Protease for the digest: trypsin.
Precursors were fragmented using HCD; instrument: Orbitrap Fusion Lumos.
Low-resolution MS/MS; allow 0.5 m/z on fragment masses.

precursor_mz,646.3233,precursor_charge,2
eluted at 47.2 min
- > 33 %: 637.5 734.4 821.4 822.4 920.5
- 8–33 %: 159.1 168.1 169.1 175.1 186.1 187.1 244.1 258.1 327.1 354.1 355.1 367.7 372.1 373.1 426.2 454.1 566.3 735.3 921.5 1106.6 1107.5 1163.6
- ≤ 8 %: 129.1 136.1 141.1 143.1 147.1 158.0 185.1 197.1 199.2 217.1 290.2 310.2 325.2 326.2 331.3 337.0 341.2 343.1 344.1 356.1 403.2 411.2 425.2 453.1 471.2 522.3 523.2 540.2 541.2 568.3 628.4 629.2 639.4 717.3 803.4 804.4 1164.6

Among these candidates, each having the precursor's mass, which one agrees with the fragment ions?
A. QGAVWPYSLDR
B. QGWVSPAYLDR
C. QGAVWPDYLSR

Candidate B, QGWVSPAYLDR. Per candidate, the matched b and y ions number 9 for A, 15 for B and 7 for C.

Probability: 0.99
Annotated peaks:
136.1 → immonium Y
159.1 → immonium W
168.1 → b2-H2O+
175.1 → y1+
186.1 → b2+
290.2 → y2+
354.1 → b3-H2O+
355.1 → b3-NH3+
356.1 → b3-NH3+ isotope
367.7 → y6++
372.1 → b3+
373.1 → b3+ isotope
403.2 → y3+
411.2 → y7++
453.1 → b4-H2O+
454.1 → b4-NH3+
471.2 → b4+
540.2 → b5-H2O+
541.2 → b5-NH3+
566.3 → y4+
637.5 → p-H2O++
717.3 → y6-NH3+
734.4 → y6+
735.3 → y6+ isotope
803.4 → y7-H2O+
821.4 → y7+
822.4 → y7+ isotope
920.5 → y8+
921.5 → y8+ isotope
1106.6 → y9+
1107.5 → y9+ isotope
1163.6 → y10+
1164.6 → y10+ isotope